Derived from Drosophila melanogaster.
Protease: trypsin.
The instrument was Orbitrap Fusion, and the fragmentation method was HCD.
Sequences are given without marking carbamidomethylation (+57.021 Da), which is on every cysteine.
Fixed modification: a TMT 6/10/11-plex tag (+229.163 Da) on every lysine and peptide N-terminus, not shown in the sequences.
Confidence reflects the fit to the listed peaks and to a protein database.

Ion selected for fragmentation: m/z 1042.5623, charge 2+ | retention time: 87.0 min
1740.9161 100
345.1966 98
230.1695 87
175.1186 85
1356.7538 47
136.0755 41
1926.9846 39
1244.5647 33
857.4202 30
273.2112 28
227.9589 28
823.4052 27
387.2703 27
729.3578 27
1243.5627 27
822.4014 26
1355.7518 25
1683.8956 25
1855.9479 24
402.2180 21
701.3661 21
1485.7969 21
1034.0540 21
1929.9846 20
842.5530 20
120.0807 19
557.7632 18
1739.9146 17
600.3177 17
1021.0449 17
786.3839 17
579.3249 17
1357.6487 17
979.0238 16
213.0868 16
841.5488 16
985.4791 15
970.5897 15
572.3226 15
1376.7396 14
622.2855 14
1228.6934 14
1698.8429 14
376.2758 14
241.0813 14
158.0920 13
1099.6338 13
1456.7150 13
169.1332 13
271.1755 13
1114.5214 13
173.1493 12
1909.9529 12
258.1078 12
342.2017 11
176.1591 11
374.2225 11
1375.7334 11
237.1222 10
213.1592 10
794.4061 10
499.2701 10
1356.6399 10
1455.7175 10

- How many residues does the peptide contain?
  17 amino acid residues.

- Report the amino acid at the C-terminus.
  The residue is arginine (R).

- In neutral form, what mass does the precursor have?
  Subtract 1.00728 from the m/z and multiply the result by 2: 2083.110 Da.

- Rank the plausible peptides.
  * DGPTEGAQEELVLEVLR (0.99)

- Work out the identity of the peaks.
  y1-17 = 158.0920, y1 = 175.1186, whole tag = 230.1695, int EGA = 258.1078, y2-17 = 271.1755, int ELV = 342.2017, b1 = 345.1966, a2 = 374.2225, y3 = 387.2703, b2 = 402.2180, b3 = 499.2701, a4 = 572.3226, b4 = 600.3177, a5 = 701.3661, b5 = 729.3578, b6 = 786.3839, y7 = 841.5488, b7 = 857.4202, y8 = 970.5897, b8 = 985.4791, y9 = 1099.6338, b9 = 1114.5214, b10 = 1243.5627, b10 13C = 1244.5647, y12 = 1355.7518, b11 = 1356.6399, b11 13C = 1357.6487, b12 = 1455.7175, b12 13C = 1456.7150, y16 = 1739.9146

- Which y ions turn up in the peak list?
  y1, y3, y7, y8, y9, y12 and y16.

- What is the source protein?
  FI07257p (mRpL2-RA, B5RJ52), residues 119 to 135 (other genes whose proteins hold it: 1).

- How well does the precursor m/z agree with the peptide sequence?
  Calculated m/z 1042.5573 implies an error of +4.8 ppm.

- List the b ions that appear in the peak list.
  b1, b2, b3, b4, b5, b6, b7, b8, b9, b10, b11 and b12.